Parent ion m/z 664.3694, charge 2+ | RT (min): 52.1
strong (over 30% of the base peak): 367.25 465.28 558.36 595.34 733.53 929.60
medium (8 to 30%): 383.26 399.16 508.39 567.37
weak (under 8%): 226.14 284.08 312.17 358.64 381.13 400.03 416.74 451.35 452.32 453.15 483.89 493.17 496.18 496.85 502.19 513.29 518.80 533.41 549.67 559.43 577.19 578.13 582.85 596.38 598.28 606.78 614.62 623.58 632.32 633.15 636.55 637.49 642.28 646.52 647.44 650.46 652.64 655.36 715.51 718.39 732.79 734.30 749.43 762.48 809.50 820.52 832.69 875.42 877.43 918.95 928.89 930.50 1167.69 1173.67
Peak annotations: y1 at 451.35 | y2 at 508.39 | y3 at 636.55 | y4 at 733.53 | y4++ at 367.25 | y5 at 832.69 | y6 at 929.60 | y6++ at 465.28 | y7++ at 558.36 | b3 at 399.16 | b4 at 496.18 | b5 at 595.34 | b7 at 820.52 | b8 at 877.43 | a5 at 567.37 | b3 isotope at 400.03 | y1 isotope at 452.32 | b5 isotope at 596.38 | y6 isotope at 930.50
Peptide call: DPWPVPQGK[TMTpro] 99%
Modifications: a TMTpro tag on K9; Calculated monoisotopic mass: 1326.7257 Da; Error: -1.1 ppm; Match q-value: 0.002; Taxon: Homo sapiens; Observed mass: 1326.724 Da; Residues whose order the peaks leave open: D1-P2

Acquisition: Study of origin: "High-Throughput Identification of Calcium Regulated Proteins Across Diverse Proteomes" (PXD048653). This one is from Homo sapiens. Conditions of this sample: strain: HEK293T; material: cell lysate, soluble fraction after heating; treatment: thermal gradient 42-62 °C (PISA); fraction: 2. Digestion was done with trypsin. Measured on Orbitrap Eclipse (CID). Fragment masses are of low resolution, good to about 0.5 m/z.